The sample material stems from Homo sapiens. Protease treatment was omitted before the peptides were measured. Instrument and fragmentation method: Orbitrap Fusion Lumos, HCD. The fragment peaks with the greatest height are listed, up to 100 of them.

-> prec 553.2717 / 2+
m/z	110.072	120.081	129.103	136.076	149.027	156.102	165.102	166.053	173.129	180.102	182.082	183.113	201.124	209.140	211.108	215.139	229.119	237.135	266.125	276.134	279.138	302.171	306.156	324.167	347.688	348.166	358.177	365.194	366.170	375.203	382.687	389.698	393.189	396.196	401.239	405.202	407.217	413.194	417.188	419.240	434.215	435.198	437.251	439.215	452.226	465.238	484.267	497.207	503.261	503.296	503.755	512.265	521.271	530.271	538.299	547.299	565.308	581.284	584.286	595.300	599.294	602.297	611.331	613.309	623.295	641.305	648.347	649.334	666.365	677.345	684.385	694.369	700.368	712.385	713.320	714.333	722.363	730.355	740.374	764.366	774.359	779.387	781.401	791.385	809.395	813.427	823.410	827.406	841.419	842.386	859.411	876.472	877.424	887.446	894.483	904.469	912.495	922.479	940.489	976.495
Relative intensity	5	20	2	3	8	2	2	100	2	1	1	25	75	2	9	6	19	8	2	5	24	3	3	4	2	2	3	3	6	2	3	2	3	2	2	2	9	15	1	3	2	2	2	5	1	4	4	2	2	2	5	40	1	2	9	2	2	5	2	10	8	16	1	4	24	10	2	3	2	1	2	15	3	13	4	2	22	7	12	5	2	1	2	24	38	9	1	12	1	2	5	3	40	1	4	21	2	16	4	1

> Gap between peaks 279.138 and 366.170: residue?
The residue mass of serine (S) is 87.032, which matches the gap of 87.032.

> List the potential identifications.
EVFQHVSLM[Oxidation] - very high

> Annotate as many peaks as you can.
imm H (110.072) | imm F (120.081) | y1 (166.053) | a2 (201.124) | int. HV-28 (209.140) | b2-18 (211.108) | y2-64 (215.139) | b2 (229.119) | int. HV (237.135) | int. QH (266.125) | int. FQ (276.134) | y2 (279.138) | y3-64 (302.171) | int. HVS-18 (306.156) | int. HVS (324.167) | b3-18 (358.177) | int. QHV (365.194) | y3 (366.170) | int. VFQ (375.203) | y4-64 (401.239) | b7-18^2+ (405.202) | y7-64^2+ (407.217) | int. FQH (413.194) | int. HVSL (437.251) | y7^2+ (439.215) | int. QHVS (452.226) | y4 (465.238) | int. VFQH (512.265) | prec-64^2+ (521.271) | y5-64 (538.299) | y5-18 (584.286) | y5 (602.297) | a5 (613.309) | b5-18 (623.295) | b5 (641.305) | b6-18 (722.363) | y6 (730.355) | b6 (740.374) | b7-18 (809.395) | y7-64 (813.427) | b7 (827.406) | y7-18 (859.411) | y7 (877.424) | a8 (912.495) | b8-18 (922.479) | b8 (940.489) | y8 (976.495)

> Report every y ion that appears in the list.
y1, y2, y3, y4, y5, y6, y7 and y8.

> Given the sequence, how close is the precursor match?
The error is +1.3 ppm relative to the theoretical m/z of 553.2710.

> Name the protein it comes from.
Cytochrome P450 4A11 (CYP4A11, Q02928), residues 184 to 192 (shared; other genes: 1).

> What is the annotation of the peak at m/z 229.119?
The peak at m/z 229.119 is assigned to b2, which represents the first 2 residues (EV), charge 1+.